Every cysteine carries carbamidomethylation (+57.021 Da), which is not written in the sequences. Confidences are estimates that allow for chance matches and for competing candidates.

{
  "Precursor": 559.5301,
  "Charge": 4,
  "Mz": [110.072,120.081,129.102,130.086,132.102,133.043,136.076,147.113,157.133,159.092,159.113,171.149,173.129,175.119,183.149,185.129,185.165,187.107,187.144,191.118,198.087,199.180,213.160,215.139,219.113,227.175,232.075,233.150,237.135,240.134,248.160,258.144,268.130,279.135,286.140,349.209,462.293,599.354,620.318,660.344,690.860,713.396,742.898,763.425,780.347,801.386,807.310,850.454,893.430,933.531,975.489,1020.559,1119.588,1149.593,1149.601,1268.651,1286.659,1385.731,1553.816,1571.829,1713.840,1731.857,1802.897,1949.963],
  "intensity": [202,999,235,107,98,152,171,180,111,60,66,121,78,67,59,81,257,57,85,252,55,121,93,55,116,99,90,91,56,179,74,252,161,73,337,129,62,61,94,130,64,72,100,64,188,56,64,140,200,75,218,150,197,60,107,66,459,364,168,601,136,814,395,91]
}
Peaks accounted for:
- y1 +K, 147.113
- y2 +T, 248.160
- y3 +T, 349.209
- y4 +L, 462.293
- y5 +H, 599.354
- y6 +N, 713.396
- y7 +H, 850.454
- y9 +GL, 1020.559
- y10 +E, 1149.601
- y11 +H, 1286.659
- y12 +V, 1385.731
- y13++ +V, 742.898
- y14 +S, 1571.829
- y15 +C, 1731.857
- y16 +A, 1802.897
- y17 +F, 1949.963
- y17++, 975.489
- b3 +GS[+27.9949]L, 286.140
- y1-H2O, 129.102
- y1-NH3, 130.086
- y11-H2O, 1268.651
- y14-H2O, 1553.816
- y15-H2O, 1713.840
- b3-H2O, 268.130
- a3, 258.144
- int(SV-CO), 159.113
- int(SV), 187.107
- int(LT-CO), 187.144
- int(FA-CO), 191.118
- int(LT), 215.139
- int(FA), 219.113
- int(AC), 232.075
- int(VH), 237.135
- H immonium, 110.072
- F immonium, 120.081
- C(cam) immonium, 133.043
Assignment: GS[+27.9949]LFACSVVHEGLHNHLTTK (45%); or [+27.9949]-GSLFACSVVHEGLHNHLTTK (35%); or GSLFACS[+27.9949]VVHEGLHNHLTTK (5%); or another sequence or form (15%)
The doubt is over which residue is modified.

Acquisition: Organism of origin: Mus musculus. Testis lysate immunoprecipitated with anti-DNALI1 antibody and protein A/G beads; eluates acetone-precipitated, trypsin-digested; nanoLC on C18 PepMap 25 cm column, 53 min gradient, Orbitrap Fusion, HCD data-dependent acquisition. Recorded for this sample: material: testis; genotype: wild type; treatment: anti-DNALI1 immunoprecipitation; extract: anti-DNALI1 immunoprecipitate; method: Orbitrap Fusion HCD DDA. Proteolysis: trypsin. Fragment peaks have been charge-reduced to 1+ wherever their charge could be determined.